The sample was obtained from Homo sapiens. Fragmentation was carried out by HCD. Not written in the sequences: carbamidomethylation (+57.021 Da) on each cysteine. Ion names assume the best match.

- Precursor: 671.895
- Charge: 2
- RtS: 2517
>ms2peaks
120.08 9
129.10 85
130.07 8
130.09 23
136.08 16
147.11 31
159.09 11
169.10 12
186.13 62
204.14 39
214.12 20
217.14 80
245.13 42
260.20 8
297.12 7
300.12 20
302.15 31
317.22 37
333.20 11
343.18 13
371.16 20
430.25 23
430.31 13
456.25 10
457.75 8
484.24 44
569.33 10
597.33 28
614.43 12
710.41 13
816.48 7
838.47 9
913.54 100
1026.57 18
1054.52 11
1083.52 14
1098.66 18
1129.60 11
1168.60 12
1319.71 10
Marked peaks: y1 +K 147.11; y2 +G 204.14; y3 +L 317.22; y4 +I 430.31; y6 +AL 614.43; y9 +PSD 913.54; y11 +GK 1098.66; b2 +PF 245.13; b3 +G 302.15; b4 +K 430.25; b10 1026.57; y1-H2O 129.10; y1-NH3 130.09; y2-H2O 186.13; a2 217.14; int. PSD 300.12; int. FGK 333.20; int. PSDA 371.16; int. PSDAL 484.24; int. PSDALI 597.33; immonium F 120.08
Best hit: PFGKPSDALILGK
Conf.: 99%
Formula: C63H103N15O17
Calculated monoisotopic mass: 1341.7656 Da
Bond coverage: 8 of 12
Organism: Homo sapiens
Observed mass: 1341.775 Da
Order taken from the database: P1-F2, P5-D7, A8-L9